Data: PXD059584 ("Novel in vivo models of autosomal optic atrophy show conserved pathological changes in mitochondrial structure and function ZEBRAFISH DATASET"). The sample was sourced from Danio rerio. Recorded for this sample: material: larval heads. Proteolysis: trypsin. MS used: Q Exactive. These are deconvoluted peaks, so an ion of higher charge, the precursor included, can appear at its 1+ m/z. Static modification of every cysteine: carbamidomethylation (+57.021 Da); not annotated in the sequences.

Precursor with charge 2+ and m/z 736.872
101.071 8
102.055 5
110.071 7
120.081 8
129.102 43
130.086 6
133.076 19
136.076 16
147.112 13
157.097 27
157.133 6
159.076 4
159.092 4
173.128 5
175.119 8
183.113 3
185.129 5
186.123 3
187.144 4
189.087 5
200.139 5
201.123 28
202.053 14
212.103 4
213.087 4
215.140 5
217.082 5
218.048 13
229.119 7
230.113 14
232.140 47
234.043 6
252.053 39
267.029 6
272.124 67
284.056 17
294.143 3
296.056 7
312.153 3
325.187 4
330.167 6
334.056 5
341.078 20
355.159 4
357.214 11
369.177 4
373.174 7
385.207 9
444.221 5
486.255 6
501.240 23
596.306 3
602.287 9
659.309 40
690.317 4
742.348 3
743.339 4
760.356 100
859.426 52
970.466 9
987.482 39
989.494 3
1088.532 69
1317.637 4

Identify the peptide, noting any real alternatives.
GVDITQVTGTGPDGR
Match confidence: 99%

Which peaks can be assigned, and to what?
175.12: y1+, 232.14: y2+, 444.22: y4+, 501.24: y5+, 602.29: y6+, 659.31: y7+, 760.36: y8+, 859.43: y9+, 987.48: y10+, 1088.53: y11+, 157.10: b2+, 272.12: b3+, 385.21: b4+, 486.26: b5+, 742.35: y8-H2O+, 596.31: b6-H2O+, 129.10: a2+, 357.21: a4+, 159.08: internal TG, 173.13: internal VT-CO, 183.11: internal VT-H2O, 187.14: internal IT-CO, 201.12: internal VT, 212.10: internal TQ-H2O, 213.09: internal PD, 215.14: internal IT, 229.12: internal DI, 230.11: internal TQ, 312.15: internal DIT-H2O, 330.17: internal DIT, 101.07: Q immonium